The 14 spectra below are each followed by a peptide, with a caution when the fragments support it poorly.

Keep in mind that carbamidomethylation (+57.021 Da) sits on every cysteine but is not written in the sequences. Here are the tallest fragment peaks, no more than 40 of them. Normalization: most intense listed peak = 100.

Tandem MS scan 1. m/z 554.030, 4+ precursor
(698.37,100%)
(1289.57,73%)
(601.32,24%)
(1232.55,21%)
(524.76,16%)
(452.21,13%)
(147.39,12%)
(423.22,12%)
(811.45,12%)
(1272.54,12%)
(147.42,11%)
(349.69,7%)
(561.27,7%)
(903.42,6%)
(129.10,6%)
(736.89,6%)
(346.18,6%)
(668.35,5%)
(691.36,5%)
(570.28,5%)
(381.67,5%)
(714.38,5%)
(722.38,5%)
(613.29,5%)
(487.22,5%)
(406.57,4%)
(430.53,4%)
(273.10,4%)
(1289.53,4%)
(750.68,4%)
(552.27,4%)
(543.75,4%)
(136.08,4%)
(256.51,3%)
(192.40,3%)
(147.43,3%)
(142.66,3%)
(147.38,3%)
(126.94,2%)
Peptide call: RSHDM(+15.99)FLSNQGLLPPIDEK - probable
Monoisotopic mass: 2212.0947 Da | Cleavages seen: 5 of 18
Identified fragments: 698.37 = y6, 1289.57 = b11, 601.32 = y5, 1232.55 = b10, 452.21 = b7^2, 423.22 = internal PPID, 1272.54 = b11-NH3, 349.69 = y6^2, 903.42 = b7, 129.10 = y1-H2O, 487.22 = b8-NH3^2, 430.53 = b11^3, 543.75 = b9-H2O^2

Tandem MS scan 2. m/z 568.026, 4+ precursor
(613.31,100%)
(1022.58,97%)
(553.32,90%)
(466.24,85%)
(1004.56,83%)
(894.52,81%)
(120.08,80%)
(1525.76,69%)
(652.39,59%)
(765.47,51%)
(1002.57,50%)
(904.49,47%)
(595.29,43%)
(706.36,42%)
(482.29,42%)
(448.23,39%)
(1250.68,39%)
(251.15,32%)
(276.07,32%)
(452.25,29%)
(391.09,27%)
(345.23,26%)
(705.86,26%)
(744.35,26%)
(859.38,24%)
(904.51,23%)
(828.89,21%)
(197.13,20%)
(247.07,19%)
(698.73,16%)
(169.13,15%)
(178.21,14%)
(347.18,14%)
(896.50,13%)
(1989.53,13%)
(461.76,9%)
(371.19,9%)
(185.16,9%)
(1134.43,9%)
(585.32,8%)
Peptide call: HLNTFMDCDLQELVAHGLR - secure
Monoisotopic mass: 2268.0780 Da | Cleavages seen: 14 of 18 | Species: Trichoplusia ni
Identified fragments: 613.31 = b5, 1022.58 = y9, 553.32 = y5, 466.24 = b4, 1004.56 = y9-H2O, 894.52 = y8, 120.08 = imm F, 1525.76 = y13, 652.39 = y6, 765.47 = y7, 595.29 = b5-H2O, 706.36 = y12^2 13C, 482.29 = y4, 448.23 = b4-H2O, 1250.68 = y11, 251.15 = b2, 276.07 = internal DC, 391.09 = internal DCD, 345.23 = y3, 705.86 = y12^2, 744.35 = b6, 859.38 = b7, 828.89 = y14^2, 247.07 = internal MD, 347.18 = b3-H2O, 371.19 = internal LQE, 1134.43 = b9, 585.32 = a5

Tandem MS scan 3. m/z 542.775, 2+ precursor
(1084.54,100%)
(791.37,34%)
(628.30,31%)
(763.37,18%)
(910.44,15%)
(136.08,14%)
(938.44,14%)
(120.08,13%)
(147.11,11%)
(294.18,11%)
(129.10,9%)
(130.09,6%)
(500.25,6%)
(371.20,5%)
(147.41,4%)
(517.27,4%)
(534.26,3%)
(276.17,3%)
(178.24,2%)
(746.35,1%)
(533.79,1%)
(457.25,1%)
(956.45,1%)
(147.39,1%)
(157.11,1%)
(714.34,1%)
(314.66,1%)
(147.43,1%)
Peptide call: RVDEQYFK - secure
Monoisotopic mass: 1083.5349 Da | Cleavages seen: 5 of 7 | Species: Trichoplusia ni
Identified fragments: 1084.54 = precursor, 791.37 = b6, 628.30 = b5, 763.37 = a6, 910.44 = y7-H2O, 136.08 = imm Y, 938.44 = b7, 120.08 = imm F, 147.11 = y1, 294.18 = y2, 129.10 = y1-H2O, 130.09 = y1-NH3, 500.25 = b4, 371.20 = b3, 534.26 = precursor-NH3^2, 276.17 = y2-H2O, 457.25 = y3, 714.34 = y5, 314.66 = b5^2

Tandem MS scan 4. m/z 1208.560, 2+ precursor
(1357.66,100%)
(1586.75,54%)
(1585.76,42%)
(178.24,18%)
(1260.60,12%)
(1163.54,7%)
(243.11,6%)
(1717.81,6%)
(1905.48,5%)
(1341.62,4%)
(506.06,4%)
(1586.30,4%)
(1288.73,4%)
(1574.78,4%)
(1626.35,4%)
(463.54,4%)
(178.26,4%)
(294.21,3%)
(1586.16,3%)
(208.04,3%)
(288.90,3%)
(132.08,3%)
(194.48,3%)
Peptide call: NQLGTGEMPMPPPPMNFSSLDR - uncertain
Identified fragments: 1357.66 = y12, 1585.76 = y14, 1260.60 = y11, 1163.54 = y10, 243.11 = b2

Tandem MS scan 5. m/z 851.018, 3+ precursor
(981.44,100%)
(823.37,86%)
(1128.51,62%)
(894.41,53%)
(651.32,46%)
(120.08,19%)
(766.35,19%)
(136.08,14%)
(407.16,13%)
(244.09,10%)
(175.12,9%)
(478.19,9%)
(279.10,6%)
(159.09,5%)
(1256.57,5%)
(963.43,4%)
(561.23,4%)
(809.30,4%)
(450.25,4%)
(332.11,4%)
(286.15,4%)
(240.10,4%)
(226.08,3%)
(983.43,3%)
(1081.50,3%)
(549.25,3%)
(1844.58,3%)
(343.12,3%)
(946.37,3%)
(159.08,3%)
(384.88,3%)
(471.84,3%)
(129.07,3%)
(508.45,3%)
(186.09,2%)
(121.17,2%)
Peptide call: YDQATDDWGDQQFSAGDSNFQR - secure
Monoisotopic mass: 2550.0320 Da | Cleavages seen: 13 of 21 | Species: Trichoplusia ni
Identified fragments: 981.44 = y9, 823.37 = y7, 1128.51 = y10, 894.41 = y8, 651.32 = y5, 120.08 = imm F, 766.35 = y6, 136.08 = imm Y, 407.16 = b3, 244.09 = internal DQ, 175.12 = y1, 478.19 = b4, 279.10 = b2, 159.09 = imm W, 1256.57 = y11, 963.43 = y9-H2O, 561.23 = b5-H2O, 809.30 = b7, 450.25 = y3, 332.11 = internal TDD, 286.15 = y2-NH3, 159.08 = internal SA, 129.07 = internal AG

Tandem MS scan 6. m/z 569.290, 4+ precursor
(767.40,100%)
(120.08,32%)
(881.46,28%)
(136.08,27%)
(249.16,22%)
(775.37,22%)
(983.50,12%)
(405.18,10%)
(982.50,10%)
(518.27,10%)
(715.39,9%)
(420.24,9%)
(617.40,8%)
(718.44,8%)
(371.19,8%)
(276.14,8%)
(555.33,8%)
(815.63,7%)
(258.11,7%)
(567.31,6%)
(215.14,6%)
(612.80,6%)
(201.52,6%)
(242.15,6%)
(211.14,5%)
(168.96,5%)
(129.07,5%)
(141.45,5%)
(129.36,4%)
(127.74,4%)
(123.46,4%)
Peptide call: FQELQELQYLTNPDLHASK - probable
Monoisotopic mass: 2273.1328 Da | Cleavages seen: 8 of 18
Identified fragments: 767.40 = y7, 120.08 = imm F, 881.46 = y8, 136.08 = imm Y, 775.37 = b6, 983.50 = y9 13C, 405.18 = b3, 982.50 = y9, 518.27 = b4, 371.19 = internal QEL, 276.14 = b2, 555.33 = y5, 215.14 = internal LT

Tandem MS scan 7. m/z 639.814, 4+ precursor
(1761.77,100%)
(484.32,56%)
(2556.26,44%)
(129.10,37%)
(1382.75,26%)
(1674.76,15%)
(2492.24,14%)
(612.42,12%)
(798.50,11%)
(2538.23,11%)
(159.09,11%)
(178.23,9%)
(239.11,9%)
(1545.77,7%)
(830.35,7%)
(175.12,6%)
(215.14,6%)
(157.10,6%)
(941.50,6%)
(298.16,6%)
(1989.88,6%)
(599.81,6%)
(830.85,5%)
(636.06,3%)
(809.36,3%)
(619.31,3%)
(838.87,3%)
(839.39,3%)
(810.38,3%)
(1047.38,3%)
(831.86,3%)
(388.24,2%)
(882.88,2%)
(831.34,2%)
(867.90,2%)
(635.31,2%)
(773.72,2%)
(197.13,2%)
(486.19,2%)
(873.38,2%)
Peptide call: HTNTGM(+15.99)CLDKPESGDVWKPVLR - probable
Monoisotopic mass: 2555.2261 Da | Cleavages seen: 6 of 21 | Species: Trichoplusia ni
Identified fragments: 484.32 = y4, 1382.75 = y12, 612.42 = y5, 798.50 = y6, 159.09 = imm W, 239.11 = b2, 175.12 = y1, 635.31 = precursor-H2O^4, 486.19 = internal PESGD

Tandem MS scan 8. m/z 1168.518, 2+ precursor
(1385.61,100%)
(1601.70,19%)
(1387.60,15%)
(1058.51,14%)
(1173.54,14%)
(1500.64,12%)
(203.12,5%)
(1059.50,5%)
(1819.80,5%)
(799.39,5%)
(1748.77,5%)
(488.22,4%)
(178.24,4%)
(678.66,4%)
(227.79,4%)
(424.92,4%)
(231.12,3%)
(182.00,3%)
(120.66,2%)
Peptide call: MVQSAAFTDPDDTSAWFYQR - probable
Monoisotopic mass: 2335.0215 Da | Cleavages seen: 9 of 19
Identified fragments: 1385.61 = y11, 1601.70 = y13, 1058.51 = y8, 1173.54 = y9, 1500.64 = y12, 203.12 = a2, 1819.80 = y15, 799.39 = y5, 1748.77 = y14, 231.12 = b2

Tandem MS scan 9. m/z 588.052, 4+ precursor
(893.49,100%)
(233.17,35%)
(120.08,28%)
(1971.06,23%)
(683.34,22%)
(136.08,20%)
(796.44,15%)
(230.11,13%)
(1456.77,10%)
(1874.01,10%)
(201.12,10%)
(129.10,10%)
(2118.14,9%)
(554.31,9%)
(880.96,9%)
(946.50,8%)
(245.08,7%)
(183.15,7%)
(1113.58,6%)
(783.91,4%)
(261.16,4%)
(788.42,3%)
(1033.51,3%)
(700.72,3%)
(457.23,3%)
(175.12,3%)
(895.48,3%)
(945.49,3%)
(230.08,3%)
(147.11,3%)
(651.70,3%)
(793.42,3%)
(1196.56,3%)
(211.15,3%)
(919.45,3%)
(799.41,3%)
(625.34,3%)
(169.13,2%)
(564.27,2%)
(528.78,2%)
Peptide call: FINDSSTKPVFGYPLEEHLR - probable
Monoisotopic mass: 2348.1801 Da | Cleavages seen: 9 of 19
Identified fragments: 893.49 = y7, 233.17 = a2, 120.08 = imm F, 683.34 = y5, 136.08 = imm Y, 796.44 = y6, 1456.77 = y12, 554.31 = y4, 183.15 = internal PL-CO, 1113.58 = y9, 261.16 = b2, 175.12 = y1, 230.08 = internal ND, 211.15 = internal PL, 528.78 = y8^2

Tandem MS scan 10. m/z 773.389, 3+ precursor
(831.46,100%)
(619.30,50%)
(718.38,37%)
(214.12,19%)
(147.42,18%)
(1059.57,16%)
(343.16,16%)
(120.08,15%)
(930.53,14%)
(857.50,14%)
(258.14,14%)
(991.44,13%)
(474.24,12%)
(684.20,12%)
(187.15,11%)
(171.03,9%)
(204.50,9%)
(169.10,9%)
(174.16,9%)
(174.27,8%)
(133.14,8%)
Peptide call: VNELNSEFPTQEVLVNTEQK - probable
Monoisotopic mass: 2317.1438 Da | Cleavages seen: 7 of 19 | Species: Trichoplusia ni
Identified fragments: 831.46 = y7, 619.30 = y5, 718.38 = y6, 214.12 = b2, 1059.57 = y9, 343.16 = b3, 120.08 = imm F, 930.53 = y8, 258.14 = y2-NH3

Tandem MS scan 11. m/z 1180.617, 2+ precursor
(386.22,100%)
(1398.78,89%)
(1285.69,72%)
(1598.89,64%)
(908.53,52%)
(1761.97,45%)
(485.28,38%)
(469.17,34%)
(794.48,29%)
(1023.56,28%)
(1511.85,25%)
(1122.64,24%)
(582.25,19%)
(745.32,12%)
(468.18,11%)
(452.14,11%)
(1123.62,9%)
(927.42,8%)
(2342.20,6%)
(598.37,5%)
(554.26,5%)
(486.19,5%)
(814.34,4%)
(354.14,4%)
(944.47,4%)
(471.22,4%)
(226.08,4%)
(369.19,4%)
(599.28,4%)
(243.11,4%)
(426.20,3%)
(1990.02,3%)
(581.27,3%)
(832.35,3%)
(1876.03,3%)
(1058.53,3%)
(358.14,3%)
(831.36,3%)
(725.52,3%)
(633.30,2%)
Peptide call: QNQDLYSIIYVDNPVIVPGGR - secure
Monoisotopic mass: 2359.2172 Da | Cleavages seen: 14 of 20 | Species: Trichoplusia ni
Identified fragments: 386.22 = y4, 1398.78 = y13, 1285.69 = y12, 1598.89 = y15, 908.53 = y9, 1761.97 = y16, 485.28 = y5, 469.17 = b4-NH3, 794.48 = y8, 1023.56 = y10, 1511.85 = y14, 1122.64 = y11, 582.25 = b5-NH3, 745.32 = b6-NH3, 468.18 = b4-H2O, 598.37 = y6, 486.19 = b4, 354.14 = b3-NH3, 471.22 = internal NQDL, 226.08 = b2-NH3, 369.19 = y4-NH3, 599.28 = b5, 243.11 = b2, 426.20 = internal VDNP, 581.27 = b5-H2O, 832.35 = b7-NH3, 1058.53 = b9-NH3, 358.14 = internal NQD, 831.36 = b7-H2O

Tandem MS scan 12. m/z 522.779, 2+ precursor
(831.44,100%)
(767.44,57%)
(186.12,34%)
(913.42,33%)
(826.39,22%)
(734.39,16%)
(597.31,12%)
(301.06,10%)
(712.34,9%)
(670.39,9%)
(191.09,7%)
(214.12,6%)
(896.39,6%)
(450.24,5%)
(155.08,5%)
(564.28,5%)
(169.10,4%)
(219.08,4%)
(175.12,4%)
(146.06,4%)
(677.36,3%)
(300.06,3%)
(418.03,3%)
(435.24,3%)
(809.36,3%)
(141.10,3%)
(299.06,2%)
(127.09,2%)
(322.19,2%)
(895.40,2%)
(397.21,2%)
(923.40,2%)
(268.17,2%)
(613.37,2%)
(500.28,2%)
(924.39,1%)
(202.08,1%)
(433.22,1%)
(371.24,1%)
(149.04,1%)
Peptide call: NVPGLEIM(+15.99)R - secure
Monoisotopic mass: 1043.5434 Da | Cleavages seen: 6 of 8 | Species: Trichoplusia ni
Identified fragments: 831.44 = y7, 767.44 = y7-CH4SO, 186.12 = a2, 734.39 = y6, 670.39 = y6-CH4SO, 214.12 = b2, 155.08 = internal PG, 564.28 = y4, 175.12 = y1, 677.36 = y5, 435.24 = y3, 127.09 = internal PG-CO, 397.21 = internal PGLE, 268.17 = internal PGL, 613.37 = y5-CH4SO, 500.28 = y4-CH4SO, 371.24 = y3-CH4SO

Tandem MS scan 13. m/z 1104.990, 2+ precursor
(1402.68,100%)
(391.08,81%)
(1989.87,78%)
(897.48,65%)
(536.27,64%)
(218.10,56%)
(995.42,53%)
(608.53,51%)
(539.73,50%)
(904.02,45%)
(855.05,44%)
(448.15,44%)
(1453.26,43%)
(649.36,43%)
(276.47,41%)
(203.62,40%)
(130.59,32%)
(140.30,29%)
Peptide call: NMDSMQTFEDIFTLNSSTK - uncertain
Identified fragments: 897.48 = y8, 536.27 = y5, 218.10 = a2, 448.15 = b4, 649.36 = y6

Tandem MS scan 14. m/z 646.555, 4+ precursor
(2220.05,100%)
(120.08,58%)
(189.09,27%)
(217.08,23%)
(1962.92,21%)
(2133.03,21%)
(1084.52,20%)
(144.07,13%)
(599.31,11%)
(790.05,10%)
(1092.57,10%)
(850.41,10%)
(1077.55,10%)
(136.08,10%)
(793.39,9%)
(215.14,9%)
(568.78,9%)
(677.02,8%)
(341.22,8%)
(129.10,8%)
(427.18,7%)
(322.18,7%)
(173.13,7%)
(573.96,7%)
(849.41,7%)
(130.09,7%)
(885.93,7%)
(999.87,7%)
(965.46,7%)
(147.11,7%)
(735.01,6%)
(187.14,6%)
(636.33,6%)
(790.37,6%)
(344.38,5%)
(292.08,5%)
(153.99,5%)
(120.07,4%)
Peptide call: DTFSGIGHALHDTFSGFGHSVHEK - probable
Monoisotopic mass: 2582.1938 Da | Cleavages seen: 10 of 23 | Species: Trichoplusia ni
Identified fragments: 2220.05 = y21, 120.08 = imm F, 189.09 = a2, 217.08 = b2, 1962.92 = y18, 2133.03 = y20, 1084.52 = y10, 599.31 = y5, 793.39 = y7, 568.78 = b11^2, 129.10 = y1-H2O, 849.41 = y15^2, 130.09 = y1-NH3, 147.11 = y1

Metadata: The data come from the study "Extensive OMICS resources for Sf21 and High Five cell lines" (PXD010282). Species in the dataset: Spodoptera frugiperda and Trichoplusia ni. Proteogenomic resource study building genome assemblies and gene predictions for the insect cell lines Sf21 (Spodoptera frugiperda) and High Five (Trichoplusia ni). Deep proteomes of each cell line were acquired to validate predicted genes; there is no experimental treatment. Enzymatic digestion was performed using trypsin. Processing: isotope clusters collapsed and converted to charge 1; other peaks left as measured.